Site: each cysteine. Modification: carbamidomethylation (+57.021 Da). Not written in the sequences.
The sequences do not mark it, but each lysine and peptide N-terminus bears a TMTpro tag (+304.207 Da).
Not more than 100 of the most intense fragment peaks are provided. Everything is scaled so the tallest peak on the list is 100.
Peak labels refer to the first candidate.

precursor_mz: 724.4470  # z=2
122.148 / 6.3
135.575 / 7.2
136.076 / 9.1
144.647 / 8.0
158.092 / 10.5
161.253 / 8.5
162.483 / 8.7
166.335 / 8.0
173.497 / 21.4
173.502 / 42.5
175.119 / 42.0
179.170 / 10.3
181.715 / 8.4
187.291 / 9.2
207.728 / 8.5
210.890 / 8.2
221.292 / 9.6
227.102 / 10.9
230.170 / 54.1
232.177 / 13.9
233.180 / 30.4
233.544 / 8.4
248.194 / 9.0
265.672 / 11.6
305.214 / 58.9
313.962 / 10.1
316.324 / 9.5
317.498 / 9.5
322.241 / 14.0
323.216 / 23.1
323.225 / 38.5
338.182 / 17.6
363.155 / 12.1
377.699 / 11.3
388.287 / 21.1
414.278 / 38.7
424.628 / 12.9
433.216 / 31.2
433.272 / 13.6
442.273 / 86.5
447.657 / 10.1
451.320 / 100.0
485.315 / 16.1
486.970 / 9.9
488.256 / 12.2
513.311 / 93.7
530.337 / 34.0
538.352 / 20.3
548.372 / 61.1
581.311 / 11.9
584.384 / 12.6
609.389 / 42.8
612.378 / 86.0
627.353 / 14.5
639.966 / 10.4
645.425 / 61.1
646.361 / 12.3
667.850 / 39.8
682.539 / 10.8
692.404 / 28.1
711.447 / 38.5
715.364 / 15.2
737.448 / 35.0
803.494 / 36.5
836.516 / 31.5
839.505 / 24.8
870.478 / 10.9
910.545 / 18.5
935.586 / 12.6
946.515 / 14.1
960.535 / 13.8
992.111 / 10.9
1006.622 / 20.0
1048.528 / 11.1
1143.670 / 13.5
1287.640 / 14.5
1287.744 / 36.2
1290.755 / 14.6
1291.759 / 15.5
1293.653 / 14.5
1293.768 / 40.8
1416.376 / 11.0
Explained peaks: 451.320 is y1 +K, 538.352 is y2 +S, 609.389 is y3 +A, 737.448 is y4 +Q, 836.516 is y5 +V, 935.586 is y6 +V, 1006.622 is y7 +A, 442.273 is b1 +H, 513.311 is b2 +A, 612.378 is b3 +V, 711.447 is b4 +V, 839.505 is b5 +Q, 910.545 is b6 +A, 414.278 is a1, 485.315 is a2, 584.384 is a3, 305.214 is intact tag
Candidate sequences:
#1 HAVVQASK (99%)
Mods: only the fixed ones; Molecular formula: C52[13C]14H112N14[15N]4O17; Theoretical neutral mass: 1446.8804 Da; Precursor error: -0.7 ppm; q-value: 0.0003; Source protein: Copine-2 (Cpne2, F1M1L9); Protein's organism: Rattus norvegicus; Measured neutral mass: 1446.879 Da; Order not fixed by the main ion series: none

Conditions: Species sampled: Rattus norvegicus. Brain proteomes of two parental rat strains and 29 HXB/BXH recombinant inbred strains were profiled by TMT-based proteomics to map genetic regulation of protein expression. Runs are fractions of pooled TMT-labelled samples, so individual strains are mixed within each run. Experimental condition: material: whole brain. Protein digestion was performed with trypsin. MS2 spectra: HCD, acquired on Orbitrap Fusion.